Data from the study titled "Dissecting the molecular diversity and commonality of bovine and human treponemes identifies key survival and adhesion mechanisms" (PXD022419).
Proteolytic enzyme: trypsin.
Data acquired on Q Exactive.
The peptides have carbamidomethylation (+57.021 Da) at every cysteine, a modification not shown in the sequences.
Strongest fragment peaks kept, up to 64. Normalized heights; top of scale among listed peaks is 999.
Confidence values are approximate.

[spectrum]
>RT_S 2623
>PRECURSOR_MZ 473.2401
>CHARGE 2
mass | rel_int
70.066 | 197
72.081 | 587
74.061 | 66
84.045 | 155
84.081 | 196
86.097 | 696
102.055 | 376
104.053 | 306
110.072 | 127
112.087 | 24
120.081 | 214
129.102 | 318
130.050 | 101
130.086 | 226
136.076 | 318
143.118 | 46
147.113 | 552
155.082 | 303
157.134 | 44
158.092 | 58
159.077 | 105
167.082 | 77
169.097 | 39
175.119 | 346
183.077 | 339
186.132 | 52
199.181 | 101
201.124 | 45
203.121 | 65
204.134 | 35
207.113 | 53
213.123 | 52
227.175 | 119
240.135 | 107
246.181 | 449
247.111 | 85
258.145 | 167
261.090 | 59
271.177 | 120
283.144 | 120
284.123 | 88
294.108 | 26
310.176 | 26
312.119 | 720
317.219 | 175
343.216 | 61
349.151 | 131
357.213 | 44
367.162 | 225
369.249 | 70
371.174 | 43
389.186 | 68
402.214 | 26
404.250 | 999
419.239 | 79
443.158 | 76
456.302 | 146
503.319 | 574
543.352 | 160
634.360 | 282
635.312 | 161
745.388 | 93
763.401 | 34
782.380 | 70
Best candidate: (pyro)-QAEMVSAVK (confident)
Calculated mass: 944.4637 Da | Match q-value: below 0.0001 | Precursor neutral mass: 944.466 Da | Order taken from the database: Q1-A2
Identified fragments:
72.08: imm V
84.05: a1
84.08: imm K-17
102.06: imm E
104.05: imm M
129.10: y1-18
130.09: y1-17
147.11: y1
155.08: a2
159.08: SA internal
183.08: b2
240.14: VSA-18 internal
246.18: y2
258.15: VSA internal
261.09: EM internal
284.12: a3
294.11: b3-18
312.12: b3
317.22: y3
357.21: VSAV internal
389.19: MVSA internal
404.25: y4
443.16: b4
503.32: y5
634.36: y6
745.39: y7-18
763.40: y7